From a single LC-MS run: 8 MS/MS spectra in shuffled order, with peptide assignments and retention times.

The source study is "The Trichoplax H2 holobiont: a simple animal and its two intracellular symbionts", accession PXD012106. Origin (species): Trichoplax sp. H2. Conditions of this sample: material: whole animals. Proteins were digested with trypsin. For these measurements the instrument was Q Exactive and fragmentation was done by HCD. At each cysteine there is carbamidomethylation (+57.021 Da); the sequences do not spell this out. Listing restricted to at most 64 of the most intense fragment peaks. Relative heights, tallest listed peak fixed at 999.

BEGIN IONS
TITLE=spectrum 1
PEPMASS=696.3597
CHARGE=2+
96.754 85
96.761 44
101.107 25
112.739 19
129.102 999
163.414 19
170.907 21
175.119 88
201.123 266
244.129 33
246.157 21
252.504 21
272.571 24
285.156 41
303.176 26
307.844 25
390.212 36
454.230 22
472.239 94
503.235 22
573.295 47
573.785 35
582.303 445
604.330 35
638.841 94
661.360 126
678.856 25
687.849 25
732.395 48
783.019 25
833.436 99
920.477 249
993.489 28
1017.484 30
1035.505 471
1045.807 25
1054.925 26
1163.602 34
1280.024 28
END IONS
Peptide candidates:
- DIKDSTAGTLSQR (prob. 0.99)
Peak assignments: 1035.505 y10+; 582.303 y11++; 201.123 a2+; 920.477 y9+; 661.360 y6+; 833.436 y8+; 472.239 b4+; 638.841 y12++; 175.119 y1+; 732.395 y7+; 573.295 y11-H2O++; 390.212 y3+; 604.330 y5+; 573.785 y11-NH3++; 1163.602 y11+; 244.129 int(KD); 1017.484 y10-H2O+; 303.176 y2+; 101.107 imm. K; 687.849 parent-NH3++; 454.230 b4-H2O+
Retention time: 71.3 min

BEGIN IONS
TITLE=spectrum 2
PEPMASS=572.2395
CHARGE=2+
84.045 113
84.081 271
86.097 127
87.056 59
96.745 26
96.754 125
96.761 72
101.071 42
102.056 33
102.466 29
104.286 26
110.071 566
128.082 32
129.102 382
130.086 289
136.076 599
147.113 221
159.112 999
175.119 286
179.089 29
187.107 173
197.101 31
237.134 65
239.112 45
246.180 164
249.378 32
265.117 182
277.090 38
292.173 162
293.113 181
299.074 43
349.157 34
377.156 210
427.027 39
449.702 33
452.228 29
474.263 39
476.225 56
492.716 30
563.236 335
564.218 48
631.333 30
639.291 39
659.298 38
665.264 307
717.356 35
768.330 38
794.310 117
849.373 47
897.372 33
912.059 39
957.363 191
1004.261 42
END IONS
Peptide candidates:
- SVYETCNDR (prob. 0.99)
Peak assignments: 159.112 a2+; 136.076 imm. Y; 563.236 parent-H2O++; 665.264 y5+; 175.119 y1+; 957.363 y7+; 265.117 int(YE-CO); 293.113 int(YE); 187.107 b2+; 794.310 y6+; 84.045 imm. E-H2O; 87.056 imm. N; 564.218 y4+; 102.056 imm. E
Retention time: 44.0 min

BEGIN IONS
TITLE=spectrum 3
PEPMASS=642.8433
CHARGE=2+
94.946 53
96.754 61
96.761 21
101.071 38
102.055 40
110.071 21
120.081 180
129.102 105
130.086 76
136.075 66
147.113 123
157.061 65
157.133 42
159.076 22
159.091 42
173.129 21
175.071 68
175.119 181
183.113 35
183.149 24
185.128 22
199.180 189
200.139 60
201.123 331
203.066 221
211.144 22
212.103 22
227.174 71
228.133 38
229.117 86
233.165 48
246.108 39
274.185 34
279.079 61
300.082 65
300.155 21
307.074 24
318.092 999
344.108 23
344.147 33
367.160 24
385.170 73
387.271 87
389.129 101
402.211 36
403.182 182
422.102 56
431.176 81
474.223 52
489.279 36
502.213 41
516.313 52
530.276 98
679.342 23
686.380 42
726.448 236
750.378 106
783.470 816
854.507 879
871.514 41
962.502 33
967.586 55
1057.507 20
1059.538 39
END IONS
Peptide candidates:
- SDDIAGPIEIVR (prob. 0.99)
Peak assignments: 318.092 b3+; 854.507 y8+; 783.470 y7+; 201.123 int(DI-CO); 726.448 y6+; 203.066 b2+; 403.182 a4+; 175.119 y1+; 387.271 y3+; 229.117 int(DI); 431.176 b4+; 175.071 a2+; 300.082 b3-H2O+; 967.586 y9+; 516.313 y4+; 157.133 int(IA-CO); 502.213 b5+; 102.055 imm. E; 274.185 y2+; 344.147 int(DDI); 183.149 int(PI-CO); 185.128 int(IA); 211.144 int(PI); 300.155 int(DIA)
Retention time: 205.7 min

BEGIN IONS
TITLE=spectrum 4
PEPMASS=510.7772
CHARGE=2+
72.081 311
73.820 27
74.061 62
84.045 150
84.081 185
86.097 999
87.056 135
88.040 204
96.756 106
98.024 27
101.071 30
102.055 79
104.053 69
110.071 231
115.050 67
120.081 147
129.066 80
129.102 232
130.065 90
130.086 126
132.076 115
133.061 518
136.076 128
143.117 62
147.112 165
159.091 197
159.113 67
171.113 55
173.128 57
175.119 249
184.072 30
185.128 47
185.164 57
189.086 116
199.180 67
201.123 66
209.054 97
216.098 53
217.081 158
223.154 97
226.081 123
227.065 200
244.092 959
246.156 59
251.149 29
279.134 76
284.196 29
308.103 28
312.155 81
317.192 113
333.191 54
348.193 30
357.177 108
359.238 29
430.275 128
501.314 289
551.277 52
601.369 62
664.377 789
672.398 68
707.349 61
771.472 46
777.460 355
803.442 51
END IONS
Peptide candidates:
- DQIYALAAR (prob. 0.99)
Peak assignments: 86.097 imm. L/I; 244.092 b2+; 664.377 y6+; 777.460 y7+; 501.314 y5+; 175.119 y1+; 88.040 a1+; 227.065 b2-NH3+; 84.045 imm. Q-NH3; 136.076 imm. Y; 430.275 y4+; 226.081 b2-H2O+; 317.192 y3+; 357.177 b3+; 246.156 y2+; 216.098 a2+; 185.128 int(AL); 348.193 int(IYA); 101.071 imm. Q
Retention time: 142.8 min

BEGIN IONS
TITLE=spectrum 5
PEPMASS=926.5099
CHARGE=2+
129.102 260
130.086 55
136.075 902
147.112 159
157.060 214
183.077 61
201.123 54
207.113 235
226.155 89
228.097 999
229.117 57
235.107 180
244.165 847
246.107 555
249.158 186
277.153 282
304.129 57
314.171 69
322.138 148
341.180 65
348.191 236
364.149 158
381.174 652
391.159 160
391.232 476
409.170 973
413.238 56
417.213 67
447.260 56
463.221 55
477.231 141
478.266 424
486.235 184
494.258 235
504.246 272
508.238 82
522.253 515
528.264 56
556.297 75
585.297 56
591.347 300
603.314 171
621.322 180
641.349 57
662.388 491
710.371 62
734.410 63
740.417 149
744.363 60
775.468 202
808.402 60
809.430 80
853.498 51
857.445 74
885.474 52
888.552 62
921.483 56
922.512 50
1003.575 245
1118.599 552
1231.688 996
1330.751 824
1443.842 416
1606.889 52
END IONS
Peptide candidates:
- SSAYIVLDDLIALSFPK (prob. 0.99)
Peak assignments: 228.097 b3-H2O+; 1231.688 y11+; 409.170 b4+; 136.075 imm. Y; 244.165 y2+; 1330.751 y12+; 381.174 a4+; 246.107 b3+; 1118.599 y10+; 522.253 b5+; 662.388 y6+; 391.232 y3+; 478.266 y4+; 1443.842 y13+; 591.347 y5+; 277.153 int(YI); 504.246 b5-H2O+; 129.102 y1-H2O+; 1003.575 y9+; 348.191 int(AYI); 207.113 int(AY-CO); 494.258 a5+; 157.060 b2-H2O+; 775.468 y7+; 249.158 int(YI-CO); 235.107 int(AY); 621.322 b6+; 603.314 b6-H2O+; 391.159 b4-H2O+; 147.112 y1+; 322.138 int(SAY); 226.155 y2-H2O+; 734.410 b7+; 888.552 y8+; 229.117 int(LD); 304.129 int(SAY-H2O); 413.238 int(DLIA); 447.260 int(AYIV); 130.086 y1-NH3+; 201.123 int(LS); 1606.889 y14+
Retention time: 423.5 min

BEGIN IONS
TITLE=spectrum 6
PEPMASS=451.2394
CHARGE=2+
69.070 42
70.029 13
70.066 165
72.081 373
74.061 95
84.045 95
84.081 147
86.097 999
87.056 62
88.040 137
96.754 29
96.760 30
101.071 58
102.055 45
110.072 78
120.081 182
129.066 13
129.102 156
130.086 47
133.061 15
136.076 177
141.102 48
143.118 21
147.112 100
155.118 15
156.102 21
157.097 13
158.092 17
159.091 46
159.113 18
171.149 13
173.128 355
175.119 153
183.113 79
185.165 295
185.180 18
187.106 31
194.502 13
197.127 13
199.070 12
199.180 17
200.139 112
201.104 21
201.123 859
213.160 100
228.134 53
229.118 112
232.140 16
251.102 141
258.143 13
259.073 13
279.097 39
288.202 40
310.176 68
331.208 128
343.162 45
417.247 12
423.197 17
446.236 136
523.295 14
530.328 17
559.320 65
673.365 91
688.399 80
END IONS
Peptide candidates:
- DINLDVGR (prob. 0.99)
Peak assignments: 86.097 imm. L/I; 201.123 a2+; 72.081 imm. V; 129.102 int(VG-CO); 175.119 y1+; 88.040 a1+; 446.236 y4+; 331.208 y3+; 229.118 b2+; 200.139 int(IN-CO); 673.365 y6+; 559.320 y5+; 87.056 imm. N; 228.134 int(IN); 343.162 b3+; 158.092 y1-NH3+; 232.140 y2+; 157.097 int(VG)
Retention time: 140.3 min

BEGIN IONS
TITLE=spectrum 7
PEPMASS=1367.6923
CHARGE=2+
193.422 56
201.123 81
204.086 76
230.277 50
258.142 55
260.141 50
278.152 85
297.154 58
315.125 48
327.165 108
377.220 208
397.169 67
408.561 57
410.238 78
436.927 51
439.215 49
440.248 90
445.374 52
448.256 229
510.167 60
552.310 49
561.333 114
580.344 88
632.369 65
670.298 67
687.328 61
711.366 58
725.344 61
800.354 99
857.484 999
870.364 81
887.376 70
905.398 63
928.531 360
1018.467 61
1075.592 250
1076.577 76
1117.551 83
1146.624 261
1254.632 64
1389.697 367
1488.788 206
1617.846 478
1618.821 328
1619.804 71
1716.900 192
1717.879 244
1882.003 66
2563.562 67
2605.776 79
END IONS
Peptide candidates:
- SGLSLNDMSLVEVNEAFAPQALAVMK (prob. 0.99)
Peak assignments: 857.484 y8+; 1617.846 y15+; 1389.697 y13+; 928.531 y9+; 1146.624 y11+; 1075.592 y10+; 448.256 y4+; 377.220 y3+; 1488.788 y14+; 1716.900 y16+; 561.333 y5+; 327.165 b4-H2O+; 800.354 b8-H2O+; 440.248 b5-H2O+; 580.344 int(PQALAV); 278.152 y2+; 1117.551 b11+; 201.123 int(LS); 410.238 int(PQAL); 887.376 b9-H2O+; 670.298 b7-NH3+; 632.369 y6+; 905.398 b9+; 687.328 b7+; 297.154 int(APQ); 258.142 b3+; 260.141 y2-H2O+
Retention time: 410.9 min

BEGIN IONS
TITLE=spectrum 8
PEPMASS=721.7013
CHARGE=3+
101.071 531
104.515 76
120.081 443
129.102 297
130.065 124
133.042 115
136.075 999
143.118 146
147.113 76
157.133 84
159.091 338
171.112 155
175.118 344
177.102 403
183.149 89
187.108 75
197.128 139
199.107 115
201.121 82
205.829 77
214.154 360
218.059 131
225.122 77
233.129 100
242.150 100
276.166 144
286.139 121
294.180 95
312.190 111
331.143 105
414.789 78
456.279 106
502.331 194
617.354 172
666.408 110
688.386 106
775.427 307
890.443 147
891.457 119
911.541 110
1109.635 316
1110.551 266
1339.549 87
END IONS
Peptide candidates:
- QLPTIISDNAGYDSADLITR (prob. 0.99)
Peak assignments: 136.075 imm. Y; 101.071 a1+; 214.154 a2+; 175.118 y1+; 775.427 y7+; 1110.551 y10+; 502.331 y4+; 617.354 y5+; 171.112 int(PT-CO); 890.443 y8+; 276.166 y2+; 199.107 int(PT); 312.190 int(LPT); 666.408 b6+; 688.386 y6+; 242.150 b2+; 294.180 int(LPT-H2O); 201.121 int(IS); 225.122 b2-NH3+
Retention time: 281.7 min